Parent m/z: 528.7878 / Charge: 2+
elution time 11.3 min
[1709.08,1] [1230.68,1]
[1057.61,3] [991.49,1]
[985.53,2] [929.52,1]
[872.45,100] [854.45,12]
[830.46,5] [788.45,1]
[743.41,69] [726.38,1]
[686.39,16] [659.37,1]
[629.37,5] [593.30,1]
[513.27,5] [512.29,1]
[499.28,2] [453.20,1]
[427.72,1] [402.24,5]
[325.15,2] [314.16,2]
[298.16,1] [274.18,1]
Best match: AIEGGVQQVR
Certainty: firm
Modified residues: none | Precursor mass error: -10.7 ppm | Share of listed intensity explained: 90% | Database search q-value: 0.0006 | Protein: Tetraspanin Tsp3 (PDIGIT_LOCUS1056, A0A9W4U2K4) | Position in protein: 273-282 | Protein's organism: Periconia digitata
Ion assignments:
| m/z | ion |
|---|---|
| 402.24 | y3 |
| 629.37 | y5 |
| 686.39 | y6 |
| 743.41 | y7 |
| 872.45 | y8 |
| 985.53 | y9 |
| 314.16 | b3 |
| 512.29 | y4-H2O |
| 513.27 | y4-NH3 |
| 726.38 | y7-NH3 |
| 854.45 | y8-H2O |
| 427.72 | y8-H2O 2+ |

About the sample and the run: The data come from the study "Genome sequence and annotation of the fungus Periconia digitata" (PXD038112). The biological material was derived from Periconia digitata. The protein sample was treated with trypsin for digestion. The instrument in this experiment was timsTOF Pro.